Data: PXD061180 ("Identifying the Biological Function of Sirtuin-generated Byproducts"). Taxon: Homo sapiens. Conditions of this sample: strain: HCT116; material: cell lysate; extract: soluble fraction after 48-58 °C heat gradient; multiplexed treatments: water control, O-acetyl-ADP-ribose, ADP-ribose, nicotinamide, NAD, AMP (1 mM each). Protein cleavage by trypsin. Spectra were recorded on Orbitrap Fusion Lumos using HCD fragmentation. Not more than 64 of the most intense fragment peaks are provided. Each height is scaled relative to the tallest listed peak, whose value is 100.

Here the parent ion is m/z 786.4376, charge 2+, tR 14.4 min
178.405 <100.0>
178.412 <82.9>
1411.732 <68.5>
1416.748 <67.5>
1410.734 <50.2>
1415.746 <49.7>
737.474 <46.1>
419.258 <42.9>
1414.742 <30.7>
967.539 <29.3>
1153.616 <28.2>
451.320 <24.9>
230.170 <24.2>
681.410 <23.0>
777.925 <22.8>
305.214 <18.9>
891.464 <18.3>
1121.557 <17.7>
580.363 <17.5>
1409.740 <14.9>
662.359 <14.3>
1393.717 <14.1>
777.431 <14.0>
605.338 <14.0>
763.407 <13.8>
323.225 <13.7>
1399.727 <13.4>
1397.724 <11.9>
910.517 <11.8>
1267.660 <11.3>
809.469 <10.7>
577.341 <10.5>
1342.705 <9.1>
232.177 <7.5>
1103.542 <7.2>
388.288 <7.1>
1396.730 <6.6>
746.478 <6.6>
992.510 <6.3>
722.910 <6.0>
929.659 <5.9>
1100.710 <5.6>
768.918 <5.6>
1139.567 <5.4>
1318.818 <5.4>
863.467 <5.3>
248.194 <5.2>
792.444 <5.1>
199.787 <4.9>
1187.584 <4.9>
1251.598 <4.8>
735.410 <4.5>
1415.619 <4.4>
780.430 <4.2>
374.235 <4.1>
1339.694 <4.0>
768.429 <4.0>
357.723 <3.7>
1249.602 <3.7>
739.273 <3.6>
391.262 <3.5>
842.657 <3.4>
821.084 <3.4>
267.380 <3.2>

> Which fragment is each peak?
{"y1 +K(tmtpro)": 451.320, "y2 +E": 580.363, "y3 +T": 681.410, "y4 +Q": 809.469, "y5 +T": 910.517, "y6 +G": 967.539, "y7 +W": 1153.616, "b1 +(tmtpro)-N": 419.258, "b2 +W": 605.338, "b3 +G": 662.359, "b4 +T": 763.407, "b5 +Q": 891.464, "b6 +T": 992.510, "b7 +E": 1121.557, "y4-NH3": 792.444, "b7-H2O": 1103.542, "a1": 391.262, "a2": 577.341, "a4": 735.410, "a5": 863.467, "precursor-H2O 2+": 777.431, "precursor-NH3 2+": 777.925, "whole tag": 305.214}

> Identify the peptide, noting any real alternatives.
(tmtpro)-NWGTQTEK(tmtpro)
Certainty: high